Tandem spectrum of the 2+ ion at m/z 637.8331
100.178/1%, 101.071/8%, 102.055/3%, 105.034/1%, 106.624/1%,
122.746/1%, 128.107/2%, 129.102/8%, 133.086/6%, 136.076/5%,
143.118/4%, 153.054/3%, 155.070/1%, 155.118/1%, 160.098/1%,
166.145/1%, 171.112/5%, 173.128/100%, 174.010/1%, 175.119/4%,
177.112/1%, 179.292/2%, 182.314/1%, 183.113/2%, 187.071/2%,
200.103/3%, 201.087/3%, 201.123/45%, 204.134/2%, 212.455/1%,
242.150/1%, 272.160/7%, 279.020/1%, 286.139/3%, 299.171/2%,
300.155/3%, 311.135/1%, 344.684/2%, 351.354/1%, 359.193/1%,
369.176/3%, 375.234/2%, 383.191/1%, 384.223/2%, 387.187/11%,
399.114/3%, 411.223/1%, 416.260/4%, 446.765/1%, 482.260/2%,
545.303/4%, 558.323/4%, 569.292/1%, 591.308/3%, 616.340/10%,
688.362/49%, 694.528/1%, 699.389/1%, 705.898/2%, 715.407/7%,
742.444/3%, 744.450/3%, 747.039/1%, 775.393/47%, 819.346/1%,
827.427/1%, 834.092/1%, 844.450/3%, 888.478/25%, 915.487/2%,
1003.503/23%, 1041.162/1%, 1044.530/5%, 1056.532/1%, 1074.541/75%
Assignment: TVADLSPSEISR
Reliability: high, 99%
PTMs: none | Precursor mass error: +0.2 ppm | Cleavages seen: 8 of 11 | Residues the ladder does not order: T1-V2, S8-E9, I10-S11
Annotation: 102.055 [Imm-E], 143.118 [int(VA-CO)], 171.112 [int(VA)], 173.128 [a2], 175.119 [y1], 183.113 [b2-H2O], 187.071 [int(AD)], 201.123 [b2], 272.160 [b3], 286.139 [int(VAD)], 300.155 [int(ADL)], 344.684 [y6^2], 359.193 [a4], 369.176 [b4-H2O], 375.234 [y3], 387.187 [b4], 482.260 [b5-H2O], 569.292 [b6-H2O], 591.308 [y5], 688.362 [y6], 775.393 [y7], 888.478 [y8], 1003.503 [y9], 1056.532 [y10-H2O], 1074.541 [y10]

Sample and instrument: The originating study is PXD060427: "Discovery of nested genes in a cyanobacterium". The sample was sourced from Synechocystis sp. PCC 6803. Experimental condition: strain: PCC 6803 wild type; material: cells; genotype: wild type carrying rhamnose-inducible FLAG-tagged protein plasmid; medium: CD medium, high-density cultivation; time: 24 h after rhamnose induction; extract: anti-FLAG co-immunoprecipitation eluate. Digested with trypsin. Mass spectrometer: Q Exactive HF. Charge deconvolution was applied to those fragments whose charge was readable.